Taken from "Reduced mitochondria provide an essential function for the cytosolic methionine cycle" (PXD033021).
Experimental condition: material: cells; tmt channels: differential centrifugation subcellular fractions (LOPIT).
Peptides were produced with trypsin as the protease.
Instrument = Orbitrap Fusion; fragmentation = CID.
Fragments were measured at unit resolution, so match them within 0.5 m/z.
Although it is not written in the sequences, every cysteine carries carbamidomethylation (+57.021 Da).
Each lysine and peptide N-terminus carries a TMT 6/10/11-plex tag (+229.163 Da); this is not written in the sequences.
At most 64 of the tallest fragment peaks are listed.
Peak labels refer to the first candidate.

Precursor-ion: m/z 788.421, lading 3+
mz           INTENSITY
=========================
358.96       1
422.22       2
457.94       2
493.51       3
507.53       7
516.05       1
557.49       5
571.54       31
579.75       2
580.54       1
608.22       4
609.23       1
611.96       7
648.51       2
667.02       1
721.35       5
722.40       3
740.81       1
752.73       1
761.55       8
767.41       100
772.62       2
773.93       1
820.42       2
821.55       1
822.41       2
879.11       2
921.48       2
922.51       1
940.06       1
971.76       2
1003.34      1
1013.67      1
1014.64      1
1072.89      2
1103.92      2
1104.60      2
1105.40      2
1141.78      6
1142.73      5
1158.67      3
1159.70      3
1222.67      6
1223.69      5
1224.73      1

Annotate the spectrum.
y3: 422.22
b4 2+: 457.94
b5 2+: 507.53
b6 2+: 571.54
y5: 608.22
y5 M+1: 609.23
y11 2+: 611.96
y6: 721.35
y8: 921.48
y8 M+1: 922.51
b14 2+: 971.76
b6: 1141.78
b6 M+1: 1142.73
y11: 1222.67
y11 M+1: 1223.69

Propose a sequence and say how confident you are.
EKPTVQPGM[+15.9949]TVLGESCR (firm)